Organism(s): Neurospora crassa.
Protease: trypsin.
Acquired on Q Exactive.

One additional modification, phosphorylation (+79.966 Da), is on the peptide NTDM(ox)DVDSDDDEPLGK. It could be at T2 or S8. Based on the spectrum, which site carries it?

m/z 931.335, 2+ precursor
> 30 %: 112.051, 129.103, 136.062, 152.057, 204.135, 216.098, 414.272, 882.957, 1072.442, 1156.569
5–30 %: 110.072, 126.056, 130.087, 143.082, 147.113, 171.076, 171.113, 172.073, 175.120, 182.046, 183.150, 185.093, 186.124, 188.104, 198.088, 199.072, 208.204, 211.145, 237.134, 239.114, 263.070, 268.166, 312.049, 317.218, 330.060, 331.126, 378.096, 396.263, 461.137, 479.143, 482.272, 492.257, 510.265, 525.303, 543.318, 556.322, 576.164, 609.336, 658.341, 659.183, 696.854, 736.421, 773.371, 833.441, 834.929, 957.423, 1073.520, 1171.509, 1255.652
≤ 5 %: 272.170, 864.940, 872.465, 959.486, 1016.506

The modification lies on S8, hence NTDM(ox)DVDS(ph)DDDEPLGK. Localization to S8 is in line with b2 at 216.098 and b3 at 331.126; localization to T2 is not.

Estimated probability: 0.99
Explained peaks: y4 414.272; y2 204.135; y10-H3PO4 1072.442; y1-H2O 129.103; b2 216.098; int. DM(ox)D 378.096; y5-H2O 525.303; y1 147.113; y5 543.318; y2-H2O 186.124; a2 188.104; y3 317.218; b2-H2O 198.088; y1-NH3 130.087; b4-NH3 461.137; b3 331.126; b2-NH3 199.072; y4-H2O 396.263; y6 658.341; y7 773.371; b5-NH3 576.164; int. PLG 268.166; y9-H3PO4 957.423; y11-H3PO4 1171.509; int. TDM(ox)D 479.143